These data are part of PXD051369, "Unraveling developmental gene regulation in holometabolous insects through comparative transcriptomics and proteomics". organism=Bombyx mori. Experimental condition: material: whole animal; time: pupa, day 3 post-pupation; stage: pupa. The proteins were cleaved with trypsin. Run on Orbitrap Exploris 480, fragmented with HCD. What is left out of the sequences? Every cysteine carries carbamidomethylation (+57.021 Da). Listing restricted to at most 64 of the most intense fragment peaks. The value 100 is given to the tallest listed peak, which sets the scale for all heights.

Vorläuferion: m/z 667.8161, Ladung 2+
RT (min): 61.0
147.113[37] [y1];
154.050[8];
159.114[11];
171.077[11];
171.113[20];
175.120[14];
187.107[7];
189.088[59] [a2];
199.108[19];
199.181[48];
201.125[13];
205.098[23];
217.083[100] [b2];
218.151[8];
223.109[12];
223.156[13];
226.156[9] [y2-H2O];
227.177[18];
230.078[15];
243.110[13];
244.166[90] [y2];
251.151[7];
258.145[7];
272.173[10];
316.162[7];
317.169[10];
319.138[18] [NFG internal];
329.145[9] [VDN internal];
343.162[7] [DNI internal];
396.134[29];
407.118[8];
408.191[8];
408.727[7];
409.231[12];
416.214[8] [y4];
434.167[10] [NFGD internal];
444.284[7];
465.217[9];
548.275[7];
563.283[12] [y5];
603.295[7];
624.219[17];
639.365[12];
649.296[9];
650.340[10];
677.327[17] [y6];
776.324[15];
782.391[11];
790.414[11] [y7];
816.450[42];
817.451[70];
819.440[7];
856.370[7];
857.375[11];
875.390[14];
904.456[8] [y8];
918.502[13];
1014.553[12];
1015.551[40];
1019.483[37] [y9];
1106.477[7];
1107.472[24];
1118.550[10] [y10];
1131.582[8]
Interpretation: SEVDNINFGDPK
Conf.: firm, 99%
Chemical formula: C57H87N15O22
Mass error: +2.0 ppm
Matched intensity: 38%
Backbone bonds with an ion: 9 of 11
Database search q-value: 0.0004
Taxon: Bombyx mori
Stretches of unproven order: S1-E2, G9-D10